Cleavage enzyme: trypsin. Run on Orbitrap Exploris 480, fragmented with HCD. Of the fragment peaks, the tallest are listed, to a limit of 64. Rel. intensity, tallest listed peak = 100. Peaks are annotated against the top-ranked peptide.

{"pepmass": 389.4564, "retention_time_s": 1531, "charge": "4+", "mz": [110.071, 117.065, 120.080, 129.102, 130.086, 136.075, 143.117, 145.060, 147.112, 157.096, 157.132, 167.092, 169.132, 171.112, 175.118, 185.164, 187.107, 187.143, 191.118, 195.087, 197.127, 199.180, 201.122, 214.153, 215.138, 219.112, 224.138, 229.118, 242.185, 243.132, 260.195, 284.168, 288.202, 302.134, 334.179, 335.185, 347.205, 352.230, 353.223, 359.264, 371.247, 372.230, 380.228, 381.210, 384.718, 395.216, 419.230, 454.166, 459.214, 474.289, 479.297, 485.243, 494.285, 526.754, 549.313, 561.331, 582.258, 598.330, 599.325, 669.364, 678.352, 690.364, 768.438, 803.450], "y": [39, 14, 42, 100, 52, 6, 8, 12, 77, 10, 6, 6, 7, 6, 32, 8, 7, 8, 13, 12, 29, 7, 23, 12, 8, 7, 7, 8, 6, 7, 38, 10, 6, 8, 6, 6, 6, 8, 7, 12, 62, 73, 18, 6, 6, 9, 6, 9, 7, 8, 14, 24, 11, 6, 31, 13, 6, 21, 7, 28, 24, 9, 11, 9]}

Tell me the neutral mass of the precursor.
That works out to 1553.796 Da: (m/z − 1.00728) × 4.

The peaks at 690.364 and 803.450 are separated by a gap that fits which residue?
The gap is 113.086, which matches leucine or isoleucine (L/I), residue mass 113.084.

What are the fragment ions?
| m/z | ion |
|---|---|
| 147.112 | y1+ |
| 260.195 | y2+ |
| 359.264 | y3+ |
| 474.289 | y4+ |
| 690.364 | y6+ |
| 803.450 | y7+ |
| 145.060 | b2+ |
| 454.166 | b5+ |
| 129.102 | y1-H2O+ |
| 130.086 | y1-NH3+ |
| 242.185 | y2-H2O+ |
| 117.065 | a2+ |
| 302.134 | SDV internal |
| 110.071 | imm H |

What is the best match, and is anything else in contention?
{"GSGHDGKILESDVLK": 0.99}

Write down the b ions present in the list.
b2 and b5.

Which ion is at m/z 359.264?
At m/z 359.264: y3+, corresponding to the last 3 residues (VLK), charge 1+.

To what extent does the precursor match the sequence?
Calculated m/z: 389.4585; error: -5.4 ppm.